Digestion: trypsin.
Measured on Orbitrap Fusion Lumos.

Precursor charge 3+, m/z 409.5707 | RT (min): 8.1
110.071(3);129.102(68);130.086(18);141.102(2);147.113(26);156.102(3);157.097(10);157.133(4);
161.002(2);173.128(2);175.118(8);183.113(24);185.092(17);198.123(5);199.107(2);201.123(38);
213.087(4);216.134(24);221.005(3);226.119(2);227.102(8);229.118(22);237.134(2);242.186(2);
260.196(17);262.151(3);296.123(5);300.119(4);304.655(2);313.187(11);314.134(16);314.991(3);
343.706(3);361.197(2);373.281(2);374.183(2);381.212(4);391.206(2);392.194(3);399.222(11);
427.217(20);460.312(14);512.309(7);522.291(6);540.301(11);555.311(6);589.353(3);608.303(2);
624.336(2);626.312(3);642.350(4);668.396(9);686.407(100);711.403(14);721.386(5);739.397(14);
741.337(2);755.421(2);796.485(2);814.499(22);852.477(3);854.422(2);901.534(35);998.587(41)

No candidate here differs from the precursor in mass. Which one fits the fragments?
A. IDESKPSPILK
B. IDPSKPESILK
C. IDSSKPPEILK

IDPSKPESILK, labeled B. Totals of matched b and y ions: 6 for A, 12 for B and 6 for C.

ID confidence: 99%
Peak labels: 129.10 is y1-H2O, 130.09 is y1-NH3, 147.11 is y1, 157.10 is int PS-CO, 185.09 is int PS, 198.12 is int SK-H2O, 199.11 is int PE-CO, 201.12 is a2, 213.09 is int DP, 216.13 is int SK, 227.10 is int PE, 229.12 is b2, 242.19 is y2-H2O, 260.20 is y2, 296.12 is int PES-H2O, 300.12 is int DPS, 313.19 is int PSK, 314.13 is int PES, 343.71 is y6++, 373.28 is y3, 427.22 is int PESI, 460.31 is y4, 540.30 is int PESIL, 589.35 is y5, 626.31 is int PSKPES, 668.40 is y6-H2O, 686.41 is y6, 796.49 is y7-H2O, 814.50 is y7, 854.42 is b8, 901.53 is y8, 998.59 is y9